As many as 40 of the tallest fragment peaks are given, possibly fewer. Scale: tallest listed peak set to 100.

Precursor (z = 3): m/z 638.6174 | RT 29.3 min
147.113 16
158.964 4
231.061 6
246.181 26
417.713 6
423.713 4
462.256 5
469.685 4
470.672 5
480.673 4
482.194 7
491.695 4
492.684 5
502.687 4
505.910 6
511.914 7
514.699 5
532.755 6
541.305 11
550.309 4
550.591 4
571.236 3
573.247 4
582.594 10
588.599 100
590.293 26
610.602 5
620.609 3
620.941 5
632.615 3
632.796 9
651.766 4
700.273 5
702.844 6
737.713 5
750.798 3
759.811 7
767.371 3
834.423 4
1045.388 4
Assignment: DDEK(+162.05)AETEDKESEVK [0.85]
Modifications: a hexose on K4 | Mass error: +1.6 ppm | Intensity explained: 23% | Cleavages seen: 7 of 14 | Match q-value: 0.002 | Neutral mass: 1912.830 Da | Stretches of unproven order: E3-K4, A5-E6, T7-E8, D9-E11, S12-E13
Ion assignments: y1 at 147.113; b2 at 231.061; y2 at 246.181; y7++ at 417.713; y4 at 462.256; y9++ at 532.755; precursor-H2O+++ at 632.615; y11++ at 632.796; y7 at 834.423

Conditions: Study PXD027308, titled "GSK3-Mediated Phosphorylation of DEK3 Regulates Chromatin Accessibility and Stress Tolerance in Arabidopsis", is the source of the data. Organism(s): Arabidopsis thaliana. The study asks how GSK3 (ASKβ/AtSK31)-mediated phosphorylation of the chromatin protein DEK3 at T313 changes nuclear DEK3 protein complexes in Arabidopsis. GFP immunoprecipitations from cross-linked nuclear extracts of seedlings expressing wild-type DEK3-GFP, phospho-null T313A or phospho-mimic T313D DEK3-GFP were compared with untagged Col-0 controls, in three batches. Recorded for this sample: material: seedling nuclei; time: 10 days old; genotype: DEK3 T313D-GFP (phospho-mimic); treatment: GFP immunoprecipitation; extract: anti-GFP pull-down of cross-linked nuclear extract. Enzyme used for proteolysis: trypsin. These are HCD spectra acquired on Q Exactive.